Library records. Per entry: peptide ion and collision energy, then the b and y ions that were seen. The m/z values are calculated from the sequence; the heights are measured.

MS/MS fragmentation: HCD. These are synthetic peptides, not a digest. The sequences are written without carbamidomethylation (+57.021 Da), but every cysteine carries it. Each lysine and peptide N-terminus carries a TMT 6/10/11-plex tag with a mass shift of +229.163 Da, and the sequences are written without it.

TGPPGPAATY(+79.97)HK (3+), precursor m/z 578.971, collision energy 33
257.171: 43 "y2++"
376.276: 55 "y1"
378.686: 26 "y3++"
388.239: 24 "b2"
429.210: 60 "y4++"
464.728: 53 "y5++"
485.292: 7 "b3"
513.335: 63 "y2"
548.773: 25 "y7++"
625.810: 8 "y9++"
639.366: 100 "b5"
674.337: 15 "y10++"
702.847: 7 "y11++"
756.364: 24 "y3"
807.456: 37 "b7"
857.412: 34 "y4"
878.493: 27 "b8"
928.449: 18 "y5"
979.541: 7 "b9"
999.486: 8 "y6"

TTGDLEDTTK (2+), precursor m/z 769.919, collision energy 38
331.218: 42 "b1"
376.276: 53 "y1"
432.266: 15 "b2"
477.323: 21 "y2"
489.287: 7 "b3"
578.371: 89 "y3"
604.314: 100 "b4"
693.398: 25 "y4"
717.398: 17 "b5"
822.441: 16 "y5"
846.441: 22 "b6"
935.525: 36 "y6"
961.468: 58 "b7"
1062.515: 9 "b8"
1107.573: 9 "y8"
1163.563: 7 "b9"
1208.621: 12 "y9"

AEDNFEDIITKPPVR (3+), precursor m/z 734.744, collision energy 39
175.119: 52 "y1"
274.187: 1 "y2"
301.207: 25 "b1"
371.240: 7 "y3"
413.279: 8 "y5++"
430.250: 24 "b2"
463.803: 18 "y6++"
468.293: 100 "y4"
520.345: 16 "y7++"
545.277: 55 "b3"
576.887: 69 "y8++"
634.400: 10 "y9++"
659.320: 45 "b4"
698.922: 2 "y10++"
772.456: 3 "y11++"
806.388: 16 "b5"
825.551: 11 "y5"
829.477: 8 "y12++"
867.969: 14 "b11++"
886.991: 3 "y13++"
916.496: 1 "b12++"
926.598: 30 "y6"
935.431: 9 "b6"
951.512: 3 "y14++"
1014.556: 8 "b14++"
1039.682: 20 "y7"
1050.458: 55 "b7"
1152.767: 6 "y8"
1163.542: 10 "b8"
1267.794: 7 "y9"
1276.626: 4 "b9"
1377.674: 1 "b10"
1396.836: 3 "y10"

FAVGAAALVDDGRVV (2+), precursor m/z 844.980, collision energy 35
217.155: 4 "y2"
377.239: 42 "b1"
430.277: 100 "y4"
448.276: 52 "b2"
545.304: 58 "y5"
547.344: 36 "b3"
604.366: 17 "b4"
660.331: 7 "y6"
675.403: 22 "b5"
736.907: 23 "b13++"
746.440: 22 "b6"
759.400: 6 "y7"
786.441: 4 "b14++"
817.477: 30 "b7"
872.484: 6 "y8"
930.561: 16 "b8"
943.521: 6 "y9"
1014.558: 7 "y10"
1029.629: 7 "b9"
1085.595: 5 "y11"
1142.616: 30 "y12"
1144.656: 14 "b10"
1241.685: 13 "y13"
1259.683: 12 "b11"
1312.722: 17 "y14"
1316.705: 1 "b12"

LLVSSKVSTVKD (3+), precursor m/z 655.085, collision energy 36
343.254: 100 "b1"
456.338: 67 "b2"
491.303: 33 "y2"
543.868: 33 "b6++"
555.407: 33 "b3"
593.402: 33 "b7++"
704.924: 67 "y9++"
754.458: 67 "y10++"
778.451: 67 "y5"
811.000: 67 "y11++"

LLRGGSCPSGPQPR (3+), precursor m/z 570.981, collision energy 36
175.119: 18 "y1"
249.145: 3 "y4++"
272.172: 22 "y2"
306.723: 12 "b3++"
335.234: 2 "b4++"
343.254: 10 "b1"
363.745: 2 "b5++"
369.698: 18 "y7++"
400.230: 3 "y3"
407.261: 8 "b6++"
449.714: 4 "y8++"
456.338: 10 "b2"
487.276: 32 "b7++"
497.283: 15 "y4"
535.803: 4 "b8++"
554.305: 28 "y5"
579.319: 25 "b9++"
607.829: 86 "b10++"
612.439: 1 "b3"
628.302: 2 "y12++"
641.337: 30 "y6"
656.356: 10 "b11++"
684.844: 11 "y13++"
720.385: 69 "b12++"
738.389: 100 "y7"
768.911: 14 "b13++"
813.514: 3 "b6"
898.420: 9 "y8"
973.545: 5 "b7"
985.452: 5 "y9"
1042.474: 5 "y10"
1099.495: 19 "y11"
1157.630: 3 "b9"
1214.651: 7 "b10"